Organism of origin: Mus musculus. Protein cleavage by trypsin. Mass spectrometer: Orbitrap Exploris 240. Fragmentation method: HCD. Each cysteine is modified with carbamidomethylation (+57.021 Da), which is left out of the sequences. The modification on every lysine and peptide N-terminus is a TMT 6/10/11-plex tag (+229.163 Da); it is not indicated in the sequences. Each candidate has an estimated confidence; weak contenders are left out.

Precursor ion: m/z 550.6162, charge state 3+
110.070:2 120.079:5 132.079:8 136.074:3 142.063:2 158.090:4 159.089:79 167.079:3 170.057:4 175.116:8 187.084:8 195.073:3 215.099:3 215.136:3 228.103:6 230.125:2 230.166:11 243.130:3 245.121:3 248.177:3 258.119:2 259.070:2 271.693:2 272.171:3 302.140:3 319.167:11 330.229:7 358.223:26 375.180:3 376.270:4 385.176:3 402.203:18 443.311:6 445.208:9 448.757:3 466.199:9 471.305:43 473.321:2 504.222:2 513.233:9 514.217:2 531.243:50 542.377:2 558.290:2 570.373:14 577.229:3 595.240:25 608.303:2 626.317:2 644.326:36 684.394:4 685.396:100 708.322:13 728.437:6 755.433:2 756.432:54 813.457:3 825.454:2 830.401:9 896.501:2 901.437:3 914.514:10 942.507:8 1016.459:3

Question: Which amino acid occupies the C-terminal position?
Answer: Residue: arginine (R).

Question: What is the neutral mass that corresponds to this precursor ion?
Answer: (m/z − 1.00728) × 3 = 1648.827 Da.

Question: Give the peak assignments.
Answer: y1-NH3 at 158.090 | immonium W at 159.089 | y1 at 175.116 | internal-VD at 215.099 | internal-IE-CO at 215.136 | internal-AW-CO at 230.125 | tag ion at 230.166 | internal-IE at 243.130 | y2-NH3 at 245.121 | internal-AW at 258.119 | y3-NH3 at 302.140 | y3 at 319.167 | a1 at 330.229 | b1 at 358.223 | y4-CH4SO at 402.203 | a2 at 443.311 | y4 at 466.199 | b2 at 471.305 | y5-CH4SO at 531.243 | a3 at 542.377 | b3 at 570.373 | y5-H2O at 577.229 | y5 at 595.240 | y6-CH4SO at 644.326 | b4 at 685.396 | y6 at 708.322 | a5 at 728.437 | b5 at 756.432 | y7-CH4SO at 830.401 | y8-CH4SO at 901.437 | a6 at 914.514 | b6 at 942.507 | y9-CH4SO at 1016.459

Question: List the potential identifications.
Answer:
- QLVDAWIEM[Oxidation]GSR, 99%

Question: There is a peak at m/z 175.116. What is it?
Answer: The signal at m/z 175.116 corresponds to y1, namely the last residue (R), charge 1+.

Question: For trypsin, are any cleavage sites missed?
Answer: Count: 0.

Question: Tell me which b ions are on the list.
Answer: b1, b2, b3, b4, b5 and b6.

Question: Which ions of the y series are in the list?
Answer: y1, y3, y4, y5 and y6.